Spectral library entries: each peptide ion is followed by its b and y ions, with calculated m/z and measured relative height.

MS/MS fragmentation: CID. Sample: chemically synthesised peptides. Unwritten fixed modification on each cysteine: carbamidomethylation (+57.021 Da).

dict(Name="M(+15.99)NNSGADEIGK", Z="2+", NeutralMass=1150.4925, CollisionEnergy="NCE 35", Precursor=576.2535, peakList=[(204.134,40,"y2"),(262.086,38,"b2"),(281.148,1,"y5^2"),(317.218,41,"y3"),(345.177,4,"y7^2"),(376.129,35,"b3"),(446.261,51,"y4"),(463.161,38,"b4"),(520.182,18,"b5"),(561.288,55,"y5"),(591.219,4,"b6"),(632.325,14,"y6"),(689.346,89,"y7"),(706.246,13,"b7"),(776.378,100,"y8"),(835.289,11,"b8"),(890.421,55,"y9"),(948.373,23,"b9"),(1004.464,10,"y10"),(1005.394,27,"b10")])

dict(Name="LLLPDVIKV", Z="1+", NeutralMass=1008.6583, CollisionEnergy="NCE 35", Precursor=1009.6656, peakList=[(340.259,5,"b3"),(359.265,3,"y3"),(437.312,1,"b4"),(458.334,8,"y4"),(552.339,7,"b5"),(573.361,2,"y5"),(651.408,100,"b6"),(670.413,77,"y6"),(764.492,43,"b7"),(783.497,26,"y7"),(892.587,11,"b8"),(896.582,2,"y8")])

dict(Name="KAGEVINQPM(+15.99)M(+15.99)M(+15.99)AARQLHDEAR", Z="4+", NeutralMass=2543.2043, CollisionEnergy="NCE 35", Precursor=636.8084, peakList=[(188.103,1,"y3^2"),(200.139,1,"b2"),(209.766,1,"y5^3"),(243.140,3,"b5^2"),(246.156,9,"y2"),(247.461,1,"y6^3"),(257.161,1,"b3"),(299.682,2,"b6^2"),(314.146,2,"y5^2"),(342.181,1,"y8^3"),(356.703,5,"b7^2"),(365.860,1,"y9^3"),(370.688,1,"y6^2"),(375.199,7,"y3"),(386.203,3,"b4"),(389.539,1,"y10^3"),(420.732,7,"b8^2"),(438.551,1,"y11^3"),(469.259,2,"b9^2"),(485.272,19,"b5"),(487.563,2,"y12^3"),(490.226,7,"y4"),(512.768,2,"y8^2"),(536.574,2,"y13^3"),(542.776,3,"b10^2"),(548.286,43,"y9^2"),(559.602,3,"b15^3"),(583.805,7,"y10^2"),(598.356,26,"b6"),(602.288,4,"b16^3"),(611.612,10,"y15^3"),(627.284,18,"y5"),(639.983,1,"b17^3"),(649.626,6,"y16^3"),(657.323,7,"y11^2"),(685.669,3,"b18^3"),(687.321,8,"y17^3"),(689.812,2,"b12^2"),(712.399,15,"b7"),(720.343,10,"y18^3"),(725.330,3,"b13^2"),(730.840,13,"y12^2"),(740.369,8,"y6"),(760.849,6,"b14^2"),(763.358,3,"y19^3"),(767.026,23,"b20^3"),(782.365,11,"y20^3"),(790.705,1,"b21^3"),(804.358,9,"y13^2"),(806.044,47,"y21^3"),(838.899,2,"b15^2"),(840.457,29,"b8"),(852.884,100,"y14^2"),(868.427,2,"y7"),(902.929,3,"b16^2"),(916.914,8,"y15^2"),(937.510,1,"b9"),(959.471,5,"b17^2"),(973.935,13,"y16^2"),(1024.528,1,"y8"),(1028.000,1,"b18^2"),(1030.477,4,"y17^2"),(1080.011,1,"y18^2"),(1084.546,1,"b10"),(1085.514,1,"b19^2"),(1095.565,1,"y9"),(1144.533,1,"y19^2"),(1166.603,1,"y10"),(1185.554,1,"b21^2"),(1208.562,1,"y21^2"),(1231.581,1,"b11"),(1449.653,1,"b13"),(1460.673,1,"y12"),(1704.761,1,"y14")])

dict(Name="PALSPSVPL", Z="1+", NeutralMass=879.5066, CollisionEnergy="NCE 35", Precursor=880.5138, peakList=[(282.181,3,"b3"),(328.223,1,"y3"),(369.213,13,"b4"),(415.255,1,"y4"),(466.266,8,"b5"),(512.308,16,"y5"),(553.298,5,"b6"),(599.340,7,"y6"),(652.366,100,"b7"),(712.424,1,"y7"),(749.419,3,"b8"),(783.461,1,"y8")])

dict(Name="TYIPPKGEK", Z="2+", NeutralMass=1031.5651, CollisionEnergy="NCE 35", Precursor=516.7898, peakList=[(147.113,1,"y1"),(231.140,1,"y4^2"),(265.118,49,"b2"),(276.155,1,"y2"),(279.666,1,"y5^2"),(328.192,4,"y6^2"),(333.177,5,"y3"),(378.202,16,"b3"),(379.216,3,"b7^2"),(384.734,15,"y7^2"),(443.737,1,"b8^2"),(461.272,1,"y4"),(466.266,3,"y8^2"),(475.255,2,"b4"),(558.325,5,"y5"),(572.308,1,"b5"),(655.377,100,"y6"),(700.403,1,"b6"),(757.424,1,"b7"),(768.461,30,"y7"),(886.467,3,"b8"),(931.525,1,"y8")])

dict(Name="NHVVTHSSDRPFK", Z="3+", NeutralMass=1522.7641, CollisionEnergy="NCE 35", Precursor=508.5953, peakList=[(147.113,1,"y1"),(176.092,1,"b3^2"),(196.121,1,"y3^2"),(252.109,39,"b2"),(274.171,7,"y4^2"),(276.150,1,"b5^2"),(294.181,1,"y2"),(344.680,15,"b6^2"),(351.178,16,"b3"),(375.201,1,"y6^2"),(388.196,8,"b7^2"),(391.234,5,"y3"),(418.717,14,"y7^2"),(450.246,5,"b4"),(487.246,12,"y8^2"),(489.225,12,"b9^2"),(537.770,15,"y9^2"),(547.335,14,"y4"),(551.294,5,"b5"),(567.276,4,"b10^2"),(587.304,42,"y10^2"),(636.838,100,"y11^2"),(662.362,5,"y5"),(688.353,2,"b6"),(689.337,19,"b12^2"),(705.368,3,"y12^2"),(749.394,16,"y6"),(775.385,1,"b7"),(836.426,27,"y7"),(862.417,1,"b8"),(973.485,1,"y8"),(977.444,1,"b9"),(1074.533,1,"y9"),(1173.601,1,"y10")])

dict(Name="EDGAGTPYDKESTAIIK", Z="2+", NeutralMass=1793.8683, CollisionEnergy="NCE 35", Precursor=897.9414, peakList=[(260.197,2,"y2"),(302.098,1,"b3"),(373.135,4,"b4"),(373.281,4,"y3"),(430.157,1,"b5"),(444.318,2,"y4"),(445.271,1,"y8^2"),(517.725,1,"b10^2"),(531.205,4,"b6"),(545.366,2,"y5"),(582.246,1,"b11^2"),(584.316,1,"y10^2"),(625.762,1,"b12^2"),(628.257,1,"b7"),(632.843,21,"y11^2"),(676.286,1,"b13^2"),(683.367,6,"y12^2"),(711.877,14,"y13^2"),(747.396,4,"y14^2"),(761.440,9,"y7"),(768.347,4,"b15^2"),(775.907,87,"y15^2"),(791.321,2,"b8"),(824.889,4,"b16^2"),(833.420,12,"y16^2"),(889.535,100,"y8"),(906.348,2,"b9"),(1004.562,8,"y9"),(1034.443,1,"b10"),(1163.485,5,"b11"),(1167.626,3,"y10"),(1250.517,1,"b12"),(1264.678,78,"y11"),(1351.565,1,"b13"),(1365.726,3,"y12"),(1422.602,9,"b14"),(1422.747,9,"y13"),(1493.785,1,"y14"),(1535.686,9,"b15"),(1550.806,1,"y15"),(1648.770,4,"b16"),(1665.833,1,"y16")])